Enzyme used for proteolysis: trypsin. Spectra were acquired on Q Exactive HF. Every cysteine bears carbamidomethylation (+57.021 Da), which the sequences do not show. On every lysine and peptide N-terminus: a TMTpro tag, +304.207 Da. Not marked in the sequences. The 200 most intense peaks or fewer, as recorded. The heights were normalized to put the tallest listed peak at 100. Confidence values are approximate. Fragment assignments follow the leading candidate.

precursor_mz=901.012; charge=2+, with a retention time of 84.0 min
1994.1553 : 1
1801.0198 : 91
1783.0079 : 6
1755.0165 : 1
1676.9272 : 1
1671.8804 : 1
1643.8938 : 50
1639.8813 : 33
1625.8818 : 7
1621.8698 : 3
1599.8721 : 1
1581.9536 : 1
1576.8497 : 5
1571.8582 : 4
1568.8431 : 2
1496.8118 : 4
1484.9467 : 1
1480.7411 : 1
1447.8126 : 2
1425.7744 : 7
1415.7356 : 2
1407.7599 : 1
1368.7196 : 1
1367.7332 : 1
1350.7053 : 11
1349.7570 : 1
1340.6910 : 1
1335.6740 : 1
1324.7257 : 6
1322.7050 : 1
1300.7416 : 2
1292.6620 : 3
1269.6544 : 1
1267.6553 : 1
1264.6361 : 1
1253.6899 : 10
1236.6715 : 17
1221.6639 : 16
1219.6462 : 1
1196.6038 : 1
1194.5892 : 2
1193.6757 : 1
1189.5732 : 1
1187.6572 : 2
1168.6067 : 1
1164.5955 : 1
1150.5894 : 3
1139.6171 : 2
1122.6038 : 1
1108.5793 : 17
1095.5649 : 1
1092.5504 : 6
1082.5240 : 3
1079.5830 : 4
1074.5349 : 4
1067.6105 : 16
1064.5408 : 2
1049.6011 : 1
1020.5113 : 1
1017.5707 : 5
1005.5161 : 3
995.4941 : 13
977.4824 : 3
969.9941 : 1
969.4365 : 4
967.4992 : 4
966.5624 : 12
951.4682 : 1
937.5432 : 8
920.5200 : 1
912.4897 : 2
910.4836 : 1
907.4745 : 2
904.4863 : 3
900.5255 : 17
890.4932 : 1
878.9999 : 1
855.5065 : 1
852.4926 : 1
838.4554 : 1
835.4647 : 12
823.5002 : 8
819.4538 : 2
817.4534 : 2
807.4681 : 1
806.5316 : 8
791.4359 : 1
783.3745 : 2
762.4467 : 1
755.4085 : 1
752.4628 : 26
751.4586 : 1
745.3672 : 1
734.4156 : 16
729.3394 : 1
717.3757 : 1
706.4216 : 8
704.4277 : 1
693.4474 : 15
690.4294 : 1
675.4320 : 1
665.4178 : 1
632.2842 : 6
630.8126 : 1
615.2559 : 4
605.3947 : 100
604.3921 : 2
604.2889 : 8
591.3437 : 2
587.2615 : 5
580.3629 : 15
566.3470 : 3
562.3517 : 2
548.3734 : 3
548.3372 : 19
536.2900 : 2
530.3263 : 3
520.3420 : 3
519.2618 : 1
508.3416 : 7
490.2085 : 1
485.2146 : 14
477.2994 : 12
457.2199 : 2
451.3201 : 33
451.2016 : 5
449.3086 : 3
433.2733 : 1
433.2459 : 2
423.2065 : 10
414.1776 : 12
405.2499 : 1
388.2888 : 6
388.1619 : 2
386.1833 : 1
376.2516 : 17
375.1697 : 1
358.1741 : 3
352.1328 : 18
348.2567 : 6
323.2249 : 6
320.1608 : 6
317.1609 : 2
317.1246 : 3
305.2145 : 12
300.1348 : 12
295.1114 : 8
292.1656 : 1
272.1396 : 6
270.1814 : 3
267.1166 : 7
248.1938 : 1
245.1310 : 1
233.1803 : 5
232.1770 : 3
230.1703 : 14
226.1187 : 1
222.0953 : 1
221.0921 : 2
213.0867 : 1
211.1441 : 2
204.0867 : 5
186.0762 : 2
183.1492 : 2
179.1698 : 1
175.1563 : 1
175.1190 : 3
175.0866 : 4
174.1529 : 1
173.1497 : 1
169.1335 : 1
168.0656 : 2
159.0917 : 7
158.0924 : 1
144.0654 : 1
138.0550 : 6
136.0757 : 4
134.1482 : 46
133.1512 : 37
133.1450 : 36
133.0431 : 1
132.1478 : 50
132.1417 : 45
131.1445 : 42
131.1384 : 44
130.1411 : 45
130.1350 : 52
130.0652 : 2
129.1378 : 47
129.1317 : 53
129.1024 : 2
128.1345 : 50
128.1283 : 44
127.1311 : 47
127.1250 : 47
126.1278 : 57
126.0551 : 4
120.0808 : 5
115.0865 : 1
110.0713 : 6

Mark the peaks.
126.1278 is reporter, 127.1250 is reporter, 127.1311 is reporter, 128.1283 is reporter, 128.1345 is reporter, 129.1317 is reporter, 129.1378 is reporter, 130.1350 is reporter, 130.1411 is reporter, 131.1384 is reporter, 131.1445 is reporter, 132.1417 is reporter, 132.1478 is reporter, 133.0431 is imm C(cam), 133.1450 is reporter, 133.1512 is reporter, 134.1482 is reporter, 159.0917 is imm W, 305.2145 is whole tag, 348.2567 is a1, 375.1697 is TCL internal, 376.2516 is b1, 449.3086 is a2, 451.3201 is y1, 477.2994 is b2, 520.3420 is a3, 530.3263 is b3-H2O, 548.3372 is b3, 562.3517 is y2-H2O, 580.3629 is y2, 675.4320 is y3-H2O, 693.4474 is y3, 706.4216 is a4, 734.4156 is b4, 806.5316 is y4, 807.4681 is a5, 817.4534 is b5-H2O, 835.4647 is b5, 966.5624 is y5, 967.4992 is a6, 977.4824 is b6-H2O, 995.4941 is b6, 1049.6011 is y6-H2O, 1067.6105 is y6, 1108.5793 is b7, 1193.6757 is a8, 1221.6639 is b8, 1236.6715 is y7-NH3, 1253.6899 is y7, 1322.7050 is a9, 1324.7257 is y8, 1350.7053 is b9, 1407.7599 is y9-H2O, 1425.7744 is y9, 1801.0198 is precursor

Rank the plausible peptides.
ATAWTCLLEK
Estimated probability: 99%